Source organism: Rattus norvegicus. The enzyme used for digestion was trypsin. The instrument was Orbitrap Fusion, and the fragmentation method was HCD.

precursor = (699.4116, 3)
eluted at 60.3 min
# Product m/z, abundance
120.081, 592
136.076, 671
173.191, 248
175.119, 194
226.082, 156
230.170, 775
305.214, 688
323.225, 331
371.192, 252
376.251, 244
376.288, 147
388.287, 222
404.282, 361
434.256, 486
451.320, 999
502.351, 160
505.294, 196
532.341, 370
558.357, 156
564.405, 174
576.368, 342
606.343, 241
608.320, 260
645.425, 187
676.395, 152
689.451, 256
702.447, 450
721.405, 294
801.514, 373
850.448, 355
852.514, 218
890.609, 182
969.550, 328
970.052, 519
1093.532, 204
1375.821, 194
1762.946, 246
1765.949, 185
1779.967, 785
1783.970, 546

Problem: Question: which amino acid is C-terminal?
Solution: Lysine, written K.

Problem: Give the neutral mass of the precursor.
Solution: First m/z − 1.00728, then × 3: 2095.213 Da.

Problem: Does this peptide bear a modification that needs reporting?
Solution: Yes, record a TMTpro tag on the N-terminus and a TMTpro tag on K13.

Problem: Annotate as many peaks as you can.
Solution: cleaved tag 305.214, b1 434.256, y1 451.320, y6++ 502.351, y7-NH3++ 558.357, b3 608.320, b4 721.405, b5 850.448, y5 890.609, b7 1093.532, y9 1375.821

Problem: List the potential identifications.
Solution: [TMTpro]-ESSIENEIAVLRK[TMTpro] [98%]